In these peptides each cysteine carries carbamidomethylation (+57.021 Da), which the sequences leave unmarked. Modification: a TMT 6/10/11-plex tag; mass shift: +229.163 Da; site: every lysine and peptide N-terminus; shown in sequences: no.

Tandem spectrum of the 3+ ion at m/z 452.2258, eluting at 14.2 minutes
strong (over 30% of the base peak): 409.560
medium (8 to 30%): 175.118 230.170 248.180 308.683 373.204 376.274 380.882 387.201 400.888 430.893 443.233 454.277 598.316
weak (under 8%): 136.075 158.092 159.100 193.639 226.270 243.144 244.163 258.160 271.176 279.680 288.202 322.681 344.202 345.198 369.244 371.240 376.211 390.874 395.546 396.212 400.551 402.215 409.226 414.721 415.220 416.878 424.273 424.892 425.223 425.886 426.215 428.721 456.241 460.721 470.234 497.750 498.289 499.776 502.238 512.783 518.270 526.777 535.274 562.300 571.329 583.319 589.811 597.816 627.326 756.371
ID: REEEM[Oxidation]M[Oxidation]IR (confidence 99%)
PTMs: oxidation on M5 and oxidation on M6 | Elemental formula: C51[13C]4H96N15[15N]O19S2 | Theoretical neutral mass: 1353.6584 Da | Precursor error: -2.1 ppm | Share of listed intensity explained: 25% | Bond coverage: 7 of 7 | Species: Homo sapiens | Order not shown by the fragments: none
Peak assignments: 158.092 = y1-NH3 | 175.118 = y1 | 193.639 = b1^2 | 230.170 = tag ion | 258.160 = b2^2 | 271.176 = y2-NH3 | 288.202 = y2 | 322.681 = b3^2 | 371.240 = y3-CH4SO | 387.201 = b4^2 | 430.893 = precursor-CH4SO^3 | 460.721 = b5^2 | 498.289 = b2-NH3 | 627.326 = b3-NH3 | 756.371 = b4-NH3

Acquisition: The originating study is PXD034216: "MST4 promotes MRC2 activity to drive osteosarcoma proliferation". The specimen is from Homo sapiens. Sample conditions: strain: SaOS-2; material: osteosarcoma cells; tmt mix: MST4 overexpression and empty vector control, three replicates each. The proteins underwent trypsin digestion. The instrument in this experiment was Orbitrap Fusion; ions were fragmented by HCD.